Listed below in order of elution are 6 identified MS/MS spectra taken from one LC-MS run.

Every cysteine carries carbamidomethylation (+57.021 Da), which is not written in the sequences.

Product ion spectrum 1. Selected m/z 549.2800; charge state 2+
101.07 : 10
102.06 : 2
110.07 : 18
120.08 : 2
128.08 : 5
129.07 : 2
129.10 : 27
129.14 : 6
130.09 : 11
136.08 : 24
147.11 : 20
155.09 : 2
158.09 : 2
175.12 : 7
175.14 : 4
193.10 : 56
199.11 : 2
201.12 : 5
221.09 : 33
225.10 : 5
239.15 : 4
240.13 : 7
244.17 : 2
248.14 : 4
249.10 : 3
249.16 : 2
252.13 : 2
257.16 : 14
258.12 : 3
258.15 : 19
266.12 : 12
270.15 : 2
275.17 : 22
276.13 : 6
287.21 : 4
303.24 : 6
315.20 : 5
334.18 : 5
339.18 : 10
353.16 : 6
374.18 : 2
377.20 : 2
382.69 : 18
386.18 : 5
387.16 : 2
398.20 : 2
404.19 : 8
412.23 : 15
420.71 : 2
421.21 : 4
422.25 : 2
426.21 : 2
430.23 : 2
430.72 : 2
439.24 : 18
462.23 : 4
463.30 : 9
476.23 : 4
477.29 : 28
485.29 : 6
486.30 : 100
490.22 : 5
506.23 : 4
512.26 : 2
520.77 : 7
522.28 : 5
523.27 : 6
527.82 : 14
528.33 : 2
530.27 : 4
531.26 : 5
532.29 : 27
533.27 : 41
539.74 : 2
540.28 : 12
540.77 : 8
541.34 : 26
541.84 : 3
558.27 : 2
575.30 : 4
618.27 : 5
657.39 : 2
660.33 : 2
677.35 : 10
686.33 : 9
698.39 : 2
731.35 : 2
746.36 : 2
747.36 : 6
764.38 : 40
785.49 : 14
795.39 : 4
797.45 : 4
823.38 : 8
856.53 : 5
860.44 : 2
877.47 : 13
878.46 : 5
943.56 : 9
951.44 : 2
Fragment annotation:
y1 147.11
y2 275.17
y3 412.23
y4 540.28
y5 677.35
y5++ 339.18
y6 764.38
y6++ 382.69
y7 877.47
y7++ 439.24
y8++ 520.77
b2 221.09
b3 334.18
b4 421.21
b5 558.27
b6 686.33
b7 823.38
b8 951.44
b8++ 476.23
y1-H2O 129.10
y1-NH3 130.09
y2-H2O 257.16
y2-NH3 258.15
y4-H2O 522.28
y4-NH3 523.27
y5-NH3 660.33
y6-H2O 746.36
y6-NH3 747.36
y6-NH3++ 374.18
y7-NH3 860.44
y7-H2O++ 430.23
y7-NH3++ 430.72
y8-NH3++ 512.26
a2 193.10
a5 530.27
a7 795.39
prec-NH3++ 540.77
internal IS 201.12
internal SH 225.10
internal HQ 266.12
internal SHQ 353.16
internal SHQH 490.22
Imm-Q 101.07
Imm-H 110.07
Imm-Y 136.08
Peptide call: GYISHQHQK
Est. probability: 0.99

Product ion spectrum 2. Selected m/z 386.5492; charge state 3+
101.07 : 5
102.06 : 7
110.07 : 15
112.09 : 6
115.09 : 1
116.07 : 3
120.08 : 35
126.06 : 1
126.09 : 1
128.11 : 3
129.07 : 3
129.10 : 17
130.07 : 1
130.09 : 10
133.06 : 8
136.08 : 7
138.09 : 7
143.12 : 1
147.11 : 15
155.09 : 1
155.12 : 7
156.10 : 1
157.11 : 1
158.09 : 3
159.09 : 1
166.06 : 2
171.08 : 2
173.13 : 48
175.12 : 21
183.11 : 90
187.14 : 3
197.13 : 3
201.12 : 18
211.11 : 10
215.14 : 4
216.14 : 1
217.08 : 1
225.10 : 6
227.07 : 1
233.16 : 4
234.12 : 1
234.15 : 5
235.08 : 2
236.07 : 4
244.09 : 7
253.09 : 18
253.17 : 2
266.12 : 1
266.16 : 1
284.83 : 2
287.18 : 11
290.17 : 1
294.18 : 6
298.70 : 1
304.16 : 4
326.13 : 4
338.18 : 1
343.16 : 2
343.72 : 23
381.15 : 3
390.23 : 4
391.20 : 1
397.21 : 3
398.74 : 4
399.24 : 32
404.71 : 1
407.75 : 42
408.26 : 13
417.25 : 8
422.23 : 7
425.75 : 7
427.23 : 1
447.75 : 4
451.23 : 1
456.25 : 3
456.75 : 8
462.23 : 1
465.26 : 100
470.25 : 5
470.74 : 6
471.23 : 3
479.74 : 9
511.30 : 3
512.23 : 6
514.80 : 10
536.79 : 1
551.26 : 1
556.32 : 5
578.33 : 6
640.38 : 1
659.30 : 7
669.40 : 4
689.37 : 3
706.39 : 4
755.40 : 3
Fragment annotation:
y1 175.12
y2 304.16
y3 417.25
y4++ 287.18
y5++ 343.72
y6++ 407.75
y7++ 465.26
y8++ 514.80
y1-H2O 157.11
y1-NH3 158.09
y3-H2O 399.24
y4-NH3 556.32
y5-NH3 669.40
y6-H2O++ 398.74
y7-H2O++ 456.25
y7-NH3++ 456.75
b2-H2O 211.11
b3-H2O 326.13
a1 102.06
a2 201.12
internal VDQ 343.16
Imm-Q 101.07
Imm-R-NH3 112.09
Peptide call: EVDQLRLER
Est. probability: 0.99

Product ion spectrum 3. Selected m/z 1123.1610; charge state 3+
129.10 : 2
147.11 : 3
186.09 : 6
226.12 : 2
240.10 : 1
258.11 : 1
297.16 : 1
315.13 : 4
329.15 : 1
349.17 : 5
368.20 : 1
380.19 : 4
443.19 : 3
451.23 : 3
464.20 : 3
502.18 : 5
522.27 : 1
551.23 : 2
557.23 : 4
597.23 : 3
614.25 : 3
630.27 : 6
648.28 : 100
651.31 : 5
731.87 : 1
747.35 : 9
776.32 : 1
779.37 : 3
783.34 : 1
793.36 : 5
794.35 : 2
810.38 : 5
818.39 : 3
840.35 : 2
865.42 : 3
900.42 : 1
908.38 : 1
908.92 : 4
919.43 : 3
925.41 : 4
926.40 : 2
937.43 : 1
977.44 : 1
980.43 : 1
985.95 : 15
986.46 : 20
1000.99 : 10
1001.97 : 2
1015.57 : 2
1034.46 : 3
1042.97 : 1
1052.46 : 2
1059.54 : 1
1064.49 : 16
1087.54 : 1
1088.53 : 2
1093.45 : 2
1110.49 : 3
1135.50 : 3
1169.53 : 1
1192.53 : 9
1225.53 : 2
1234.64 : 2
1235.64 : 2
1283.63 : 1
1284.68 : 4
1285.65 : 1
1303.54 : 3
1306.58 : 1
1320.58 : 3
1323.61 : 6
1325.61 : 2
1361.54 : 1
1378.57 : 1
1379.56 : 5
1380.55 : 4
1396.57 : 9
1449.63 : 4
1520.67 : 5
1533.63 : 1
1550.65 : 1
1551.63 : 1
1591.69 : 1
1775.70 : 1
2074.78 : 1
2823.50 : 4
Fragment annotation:
y1 147.11
y3 349.17
y4 464.20
y5 551.23
y6 648.28
y7 747.35
y8 818.39
y9 919.43
y10 1034.46
y11 1135.50
y12 1192.53
y13 1320.58
y14 1449.63
y15 1520.67
y16 1591.69
y18++ 908.92
y19++ 937.43
y20++ 985.95
y21++ 1042.97
b2 186.09
b3 315.13
b4 443.19
b5 557.23
b6 614.25
b8 810.38
b9 925.41
b11 1110.49
b14 1396.57
b16 1550.65
y1-H2O 129.10
y6-H2O 630.27
y13-NH3 1303.54
y20-NH3++ 977.44
b6-NH3 597.23
b8-NH3 793.36
b9-NH3 908.38
b11-NH3 1093.45
b14-H2O 1378.57
b14-NH3 1379.56
b16-NH3 1533.63
internal PQ 226.12
internal EQ-H2O 240.10
internal EQ 258.11
internal PQA 297.16
internal AEQ 329.15
internal NGPV 368.20
internal PGPQ 380.19
internal PGPQA 451.23
internal PSDSD 502.18
internal PGPQAA 522.27
y20++ M+1 986.46
Peptide call: NAEQNGPVDGQGDNPGPQAAEQGTDTAVPSDSDK isolated at M+1
Est. probability: 0.90

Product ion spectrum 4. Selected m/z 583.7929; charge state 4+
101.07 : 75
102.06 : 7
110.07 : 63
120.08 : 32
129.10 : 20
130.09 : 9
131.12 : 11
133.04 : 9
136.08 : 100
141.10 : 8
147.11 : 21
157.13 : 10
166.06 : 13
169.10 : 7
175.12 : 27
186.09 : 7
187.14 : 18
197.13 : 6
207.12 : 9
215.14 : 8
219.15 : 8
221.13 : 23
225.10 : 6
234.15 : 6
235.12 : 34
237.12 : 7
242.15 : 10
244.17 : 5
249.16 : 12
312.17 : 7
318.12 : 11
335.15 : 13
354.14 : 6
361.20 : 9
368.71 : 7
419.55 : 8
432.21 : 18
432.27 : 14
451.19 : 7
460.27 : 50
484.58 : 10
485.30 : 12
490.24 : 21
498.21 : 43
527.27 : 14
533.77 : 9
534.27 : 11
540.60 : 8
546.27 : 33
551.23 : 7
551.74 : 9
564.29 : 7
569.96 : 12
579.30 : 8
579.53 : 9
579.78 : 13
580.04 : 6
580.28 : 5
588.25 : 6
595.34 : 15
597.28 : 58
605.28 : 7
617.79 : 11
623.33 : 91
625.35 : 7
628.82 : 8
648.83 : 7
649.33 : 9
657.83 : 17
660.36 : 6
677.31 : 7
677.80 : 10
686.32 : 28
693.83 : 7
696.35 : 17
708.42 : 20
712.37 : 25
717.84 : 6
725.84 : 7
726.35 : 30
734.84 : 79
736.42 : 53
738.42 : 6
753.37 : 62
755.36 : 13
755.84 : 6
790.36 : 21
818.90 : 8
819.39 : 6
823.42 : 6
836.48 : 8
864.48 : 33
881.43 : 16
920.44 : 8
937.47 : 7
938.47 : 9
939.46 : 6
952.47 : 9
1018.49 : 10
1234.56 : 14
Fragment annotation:
y1 175.12
y2 335.15
y3 498.21
y4 597.28
y5 696.35
y6 753.37
y7 881.43
y8 1018.49
y10 1234.56
y10++ 617.79
y11++ 686.32
y12++ 734.84
b3 361.20
b4 460.27
b5 623.33
b5++ 312.17
b6 736.42
b6++ 368.71
b7 864.48
b11++ 657.83
b12+++ 484.58
b13+++ 527.27
b14++ 818.90
b14+++ 546.27
b15+++ 579.30
y2-NH3 318.12
y11-H2O++ 677.31
y11-NH3++ 677.80
y12-H2O++ 725.84
y13-NH3++ 790.36
b11-H2O++ 648.83
b11-NH3++ 649.33
b12-NH3++ 717.84
a4 432.27
a5 595.34
a6 708.42
a7 836.48
prec-NH3++++ 579.53
internal QG 186.09
internal PH-CO 207.12
internal HS 225.10
internal PH 235.12
internal LQ 242.15
internal HSE 354.14
internal PHSE 451.19
internal PHSEH 588.25
Imm-Q 101.07
Imm-E 102.06
Imm-H 110.07
Imm-F 120.08
Imm-C(cam) 133.04
Imm-Y 136.08
prec-NH3++++ M+1 579.78
Peptide call: RGFVYLQPHSEHQGVVYCR
Est. probability: 0.99

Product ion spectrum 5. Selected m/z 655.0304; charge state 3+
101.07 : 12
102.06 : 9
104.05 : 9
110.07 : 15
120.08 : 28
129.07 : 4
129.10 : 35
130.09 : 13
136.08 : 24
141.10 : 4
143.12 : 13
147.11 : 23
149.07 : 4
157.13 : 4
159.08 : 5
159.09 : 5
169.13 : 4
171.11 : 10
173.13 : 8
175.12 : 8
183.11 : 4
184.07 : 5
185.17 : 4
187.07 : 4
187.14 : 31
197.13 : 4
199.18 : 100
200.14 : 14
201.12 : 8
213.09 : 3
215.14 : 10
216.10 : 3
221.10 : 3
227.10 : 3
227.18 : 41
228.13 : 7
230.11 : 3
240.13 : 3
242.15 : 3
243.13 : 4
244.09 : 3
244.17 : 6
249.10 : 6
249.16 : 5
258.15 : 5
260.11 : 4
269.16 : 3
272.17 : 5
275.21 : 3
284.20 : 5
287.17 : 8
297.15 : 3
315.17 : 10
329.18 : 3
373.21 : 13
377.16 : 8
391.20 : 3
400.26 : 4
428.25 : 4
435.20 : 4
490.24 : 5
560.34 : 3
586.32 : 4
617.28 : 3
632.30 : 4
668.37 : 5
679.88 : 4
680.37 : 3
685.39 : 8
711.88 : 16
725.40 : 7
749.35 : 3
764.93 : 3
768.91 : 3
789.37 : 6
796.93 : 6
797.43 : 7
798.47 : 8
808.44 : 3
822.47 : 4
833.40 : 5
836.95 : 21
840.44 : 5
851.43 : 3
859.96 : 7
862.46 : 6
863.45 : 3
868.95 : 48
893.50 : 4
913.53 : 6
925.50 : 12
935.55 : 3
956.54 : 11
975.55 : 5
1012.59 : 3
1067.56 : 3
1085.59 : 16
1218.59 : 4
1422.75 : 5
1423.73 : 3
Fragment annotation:
y1 147.11
y2 275.21
y6 725.40
y7 862.46
y8 975.55
y12++ 668.37
y13 1422.75
y13++ 711.88
y15++ 796.93
y16++ 840.44
y17++ 868.95
y18++ 925.50
b2 227.18
b3 284.20
b5 428.25
y1-H2O 129.10
y1-NH3 130.09
y13-CH4SO++ 679.88
y15-CH4SO++ 764.93
y16-CH4SO++ 808.44
y17-CH4SO++ 836.95
y17-H2O++ 859.96
y18-CH4SO++ 893.50
a2 199.18
a5 400.26
internal LG-CO 143.12
internal LG 171.11
internal IS-CO 173.13
internal IS-H2O 183.11
internal IS 201.12
internal LGS-H2O 240.13
internal LGS 258.15
internal LGSG 315.17
Imm-M 104.05
Imm-H 110.07
Imm-F 120.08
y15++ M+1 797.43
Peptide call: ILGSGISSSSVLHGM(ox)VFKK
Est. probability: 0.99

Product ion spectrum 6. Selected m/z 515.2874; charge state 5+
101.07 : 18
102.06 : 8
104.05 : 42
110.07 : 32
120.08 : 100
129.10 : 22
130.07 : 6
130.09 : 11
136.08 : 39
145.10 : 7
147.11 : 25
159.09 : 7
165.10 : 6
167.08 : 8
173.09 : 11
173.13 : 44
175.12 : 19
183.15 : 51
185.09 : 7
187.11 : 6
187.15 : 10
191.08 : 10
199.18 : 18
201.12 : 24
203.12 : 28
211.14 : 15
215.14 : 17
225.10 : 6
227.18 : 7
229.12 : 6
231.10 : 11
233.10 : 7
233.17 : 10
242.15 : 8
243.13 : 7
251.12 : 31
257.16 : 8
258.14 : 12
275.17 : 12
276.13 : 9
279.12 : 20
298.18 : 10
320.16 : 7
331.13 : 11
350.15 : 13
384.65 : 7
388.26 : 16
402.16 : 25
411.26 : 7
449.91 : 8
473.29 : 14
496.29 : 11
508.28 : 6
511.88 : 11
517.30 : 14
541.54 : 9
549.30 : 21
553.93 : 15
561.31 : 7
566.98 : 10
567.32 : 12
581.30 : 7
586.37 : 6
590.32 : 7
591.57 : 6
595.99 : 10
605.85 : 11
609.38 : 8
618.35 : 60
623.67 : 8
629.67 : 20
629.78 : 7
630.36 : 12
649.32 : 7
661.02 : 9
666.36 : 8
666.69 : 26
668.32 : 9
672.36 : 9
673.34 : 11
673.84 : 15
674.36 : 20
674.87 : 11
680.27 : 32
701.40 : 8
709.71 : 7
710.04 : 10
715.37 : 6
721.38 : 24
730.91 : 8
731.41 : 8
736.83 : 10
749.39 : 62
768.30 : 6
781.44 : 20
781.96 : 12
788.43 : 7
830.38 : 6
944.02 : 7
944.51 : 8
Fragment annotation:
y1 175.12
y9++ 549.30
y10++ 605.85
y12++ 730.91
y13++ 781.44
y14+++ 566.98
y15+++ 595.99
y16++ 944.02
y16+++ 629.67
y17+++ 672.36
y18+++ 721.38
b2 211.14
b3 298.18
b4 411.26
b12-NH3++ 673.34
a2 183.15
prec-NH3^5 511.88
Imm-Q 101.07
Imm-H 110.07
Imm-F 120.08
y14+++ M+1 567.32
b12-NH3++ M+1 673.84
Peptide call: PLSLFQTSHTLHLSHLNRFPAR
Est. probability: 0.99

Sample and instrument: The sample was sourced from Homo sapiens. Experimental condition: material: cell line; strain: TOV112D. Peptides were produced with trypsin as the protease. Spectra were acquired by HCD fragmentation.